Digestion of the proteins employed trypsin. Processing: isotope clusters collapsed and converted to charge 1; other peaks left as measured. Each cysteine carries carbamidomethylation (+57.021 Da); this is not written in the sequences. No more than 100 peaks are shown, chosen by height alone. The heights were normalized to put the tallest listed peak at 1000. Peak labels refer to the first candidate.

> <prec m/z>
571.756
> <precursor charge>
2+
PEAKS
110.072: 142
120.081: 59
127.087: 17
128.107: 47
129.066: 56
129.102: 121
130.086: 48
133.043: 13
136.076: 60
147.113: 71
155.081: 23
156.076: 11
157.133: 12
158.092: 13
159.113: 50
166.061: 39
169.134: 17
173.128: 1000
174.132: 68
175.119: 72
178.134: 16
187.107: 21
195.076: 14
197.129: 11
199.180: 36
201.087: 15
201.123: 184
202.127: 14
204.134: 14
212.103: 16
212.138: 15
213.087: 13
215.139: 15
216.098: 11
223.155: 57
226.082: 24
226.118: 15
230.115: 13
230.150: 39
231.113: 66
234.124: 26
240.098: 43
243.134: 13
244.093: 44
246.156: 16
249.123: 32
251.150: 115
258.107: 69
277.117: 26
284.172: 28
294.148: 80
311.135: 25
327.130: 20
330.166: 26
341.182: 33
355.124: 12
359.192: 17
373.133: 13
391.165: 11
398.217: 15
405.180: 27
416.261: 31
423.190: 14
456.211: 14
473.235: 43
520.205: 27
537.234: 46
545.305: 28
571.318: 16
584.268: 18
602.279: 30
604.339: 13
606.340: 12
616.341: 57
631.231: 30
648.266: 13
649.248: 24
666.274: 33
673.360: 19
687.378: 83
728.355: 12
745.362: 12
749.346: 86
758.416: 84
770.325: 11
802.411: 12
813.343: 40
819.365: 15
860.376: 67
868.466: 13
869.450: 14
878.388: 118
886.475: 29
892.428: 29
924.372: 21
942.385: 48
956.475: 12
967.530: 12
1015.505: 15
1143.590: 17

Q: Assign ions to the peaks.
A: 147.113 -> y1+, 294.148 -> y2+, 423.190 -> y3+, 537.234 -> y4+, 666.274 -> y5+, 813.343 -> y6+, 942.385 -> y7+, 201.123 -> b2+, 330.166 -> b3+, 129.102 -> y1-H2O+, 130.086 -> y1-NH3+, 230.150 -> y2-CH4SO+, 359.192 -> y3-CH4SO+, 405.180 -> y3-H2O+, 473.235 -> y4-CH4SO+, 520.205 -> y4-NH3+, 602.279 -> y5-CH4SO+, 648.266 -> y5-H2O+, 649.248 -> y5-NH3+, 749.346 -> y6-CH4SO+, 878.388 -> y7-CH4SO+, 924.372 -> y7-H2O+, 173.128 -> a2+, 215.139 -> internal-IE-CO, 216.098 -> internal-EN-CO, 226.082 -> internal-EN-H2O, 243.134 -> internal-IE, 244.093 -> internal-EN, 249.123 -> internal-EF-CO, 277.117 -> internal-EF, 355.124 -> internal-ENE-H2O, 373.133 -> internal-ENE, 120.081 -> imm(F), 174.132 -> a2+ M+1, 202.127 -> b2+ M+1

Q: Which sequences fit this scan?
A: SIEFENEM[+15.9949]K
P(correct): 0.99

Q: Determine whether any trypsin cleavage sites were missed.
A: None present.

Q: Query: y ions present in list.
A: y1, y2, y3, y4, y5, y6 and y7.

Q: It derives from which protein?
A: Telomerase-binding protein EST1A isoform X1 (LOC118266736, A0A9R0D0I1, Spodoptera frugiperda), residues 1284 to 1292 (not unique: other genes encoding it, 1).

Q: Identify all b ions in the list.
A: b2 and b3.